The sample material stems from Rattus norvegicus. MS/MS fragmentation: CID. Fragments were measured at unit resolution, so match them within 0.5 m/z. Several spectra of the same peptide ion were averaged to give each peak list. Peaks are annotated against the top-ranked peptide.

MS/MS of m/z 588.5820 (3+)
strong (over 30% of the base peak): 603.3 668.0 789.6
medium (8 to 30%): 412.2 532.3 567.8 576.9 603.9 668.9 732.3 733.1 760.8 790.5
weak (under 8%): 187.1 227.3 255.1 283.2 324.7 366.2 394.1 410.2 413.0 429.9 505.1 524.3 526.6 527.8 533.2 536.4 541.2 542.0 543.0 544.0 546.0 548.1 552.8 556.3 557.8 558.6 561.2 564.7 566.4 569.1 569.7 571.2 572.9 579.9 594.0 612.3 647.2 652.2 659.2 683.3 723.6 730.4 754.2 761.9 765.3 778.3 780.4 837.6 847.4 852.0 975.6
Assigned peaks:
m/z 532.3: y10 2+
m/z 567.8: y11 2+
m/z 603.3: y12 2+
m/z 668.0: y13 2+
m/z 732.3: y14 2+
m/z 760.8: y15 2+
m/z 789.6: y16 2+
m/z 283.2: b4-H2O
m/z 412.2: b5-H2O
m/z 541.2: b6-H2O
m/z 612.3: b7-H2O
m/z 683.3: b8-H2O
Candidate: ADGGEEAAEDGDGDATRK
Estimated probability: 0.99
Elemental formula: C67H106N22O34 | Monoisotopic mass: 1762.7242 Da | Bonds covered: 7 of 17 | Protein: H/ACA ribonucleoprotein complex subunit DKC1 (Dkc1, P40615) | Location: 478-495 | Protein's organism: Rattus norvegicus